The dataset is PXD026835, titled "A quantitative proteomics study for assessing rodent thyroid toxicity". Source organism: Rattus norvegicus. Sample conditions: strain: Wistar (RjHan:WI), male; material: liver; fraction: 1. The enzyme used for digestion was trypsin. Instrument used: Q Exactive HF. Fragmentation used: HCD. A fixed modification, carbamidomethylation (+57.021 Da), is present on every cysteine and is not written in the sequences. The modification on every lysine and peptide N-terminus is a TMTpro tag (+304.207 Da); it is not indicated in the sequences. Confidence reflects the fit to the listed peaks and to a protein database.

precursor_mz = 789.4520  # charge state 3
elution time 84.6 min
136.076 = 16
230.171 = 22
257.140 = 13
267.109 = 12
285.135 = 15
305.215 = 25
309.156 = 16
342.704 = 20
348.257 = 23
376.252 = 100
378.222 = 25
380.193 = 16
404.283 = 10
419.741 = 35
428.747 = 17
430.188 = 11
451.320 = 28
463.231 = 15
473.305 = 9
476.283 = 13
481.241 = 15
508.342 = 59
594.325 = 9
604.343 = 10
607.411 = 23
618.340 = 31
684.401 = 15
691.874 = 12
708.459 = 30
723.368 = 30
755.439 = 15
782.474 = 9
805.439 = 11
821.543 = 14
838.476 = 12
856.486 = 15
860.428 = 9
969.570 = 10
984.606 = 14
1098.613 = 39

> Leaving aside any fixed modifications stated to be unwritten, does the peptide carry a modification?
The answer is no.

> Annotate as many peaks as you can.
  376.252 b1
  508.342 y2
  1098.613 b8
  618.340 b9++
  708.459 y4
  451.320 y1
  305.215 intact tag
  607.411 y3
  348.257 a1
  309.156 int(PPN)
  380.193 int(LEH)
  136.076 Y immonium
  285.135 int(HF)
  481.241 int(TLEH)
  684.401 b4
  755.439 b5
  856.486 b6
  821.543 y5
  984.606 y6
  257.140 int(HF-CO)
  838.476 b6-H2O
  691.874 b10++
  267.109 int(EH)
  969.570 b7
  473.305 b2
  594.325 int(PPNATL)

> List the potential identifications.
APPNATLEHFYLTVGK
How sure: 99%
Runners-up: n/a

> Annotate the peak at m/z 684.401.
Ion b4 is the peak at m/z 684.401: the first 4 residues (APPN), charge 1+.

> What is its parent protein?
Ceramide synthase 2 (Cers2, Q3T1K1), residues 78 to 93.

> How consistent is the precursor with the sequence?
A theoretical m/z of 789.4503 puts the error at +2.1 ppm.